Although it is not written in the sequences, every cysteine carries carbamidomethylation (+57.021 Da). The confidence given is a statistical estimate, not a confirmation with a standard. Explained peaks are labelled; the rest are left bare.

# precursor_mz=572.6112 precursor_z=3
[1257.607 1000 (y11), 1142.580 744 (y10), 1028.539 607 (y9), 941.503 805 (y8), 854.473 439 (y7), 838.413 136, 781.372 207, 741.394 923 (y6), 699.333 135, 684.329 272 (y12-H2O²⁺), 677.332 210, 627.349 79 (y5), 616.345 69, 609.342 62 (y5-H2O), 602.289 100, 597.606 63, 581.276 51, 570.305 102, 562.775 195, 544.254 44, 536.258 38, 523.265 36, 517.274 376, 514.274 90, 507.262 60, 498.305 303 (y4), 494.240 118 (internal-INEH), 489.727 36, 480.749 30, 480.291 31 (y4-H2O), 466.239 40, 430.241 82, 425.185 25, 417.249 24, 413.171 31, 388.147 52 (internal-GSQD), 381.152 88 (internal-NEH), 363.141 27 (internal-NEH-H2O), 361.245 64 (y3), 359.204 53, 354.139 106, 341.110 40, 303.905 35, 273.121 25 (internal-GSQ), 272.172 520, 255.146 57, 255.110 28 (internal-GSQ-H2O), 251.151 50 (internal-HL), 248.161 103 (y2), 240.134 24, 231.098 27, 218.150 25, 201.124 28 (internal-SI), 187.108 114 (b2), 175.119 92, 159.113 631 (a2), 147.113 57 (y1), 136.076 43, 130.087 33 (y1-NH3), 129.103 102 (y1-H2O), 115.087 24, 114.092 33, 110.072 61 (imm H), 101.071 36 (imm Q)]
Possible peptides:
1) SVGSQDNSSINEHLTK | almost certain
PTMs: none
Calculated mass: 1714.8122 Da
Cleavages seen: 12 of 15
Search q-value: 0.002
Observed mass: 1714.812 Da

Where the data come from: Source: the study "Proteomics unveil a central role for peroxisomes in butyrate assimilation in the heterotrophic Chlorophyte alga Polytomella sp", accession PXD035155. The sample material stems from Polytomella sp. SAG 198.80. Sample details: strain: SAG 198.80; material: cells; medium: HAP medium with acetate (1 gC/L); time: exponential growth phase. Proteins were subjected to digestion with trypsin. The peptides were measured on Q Exactive HF.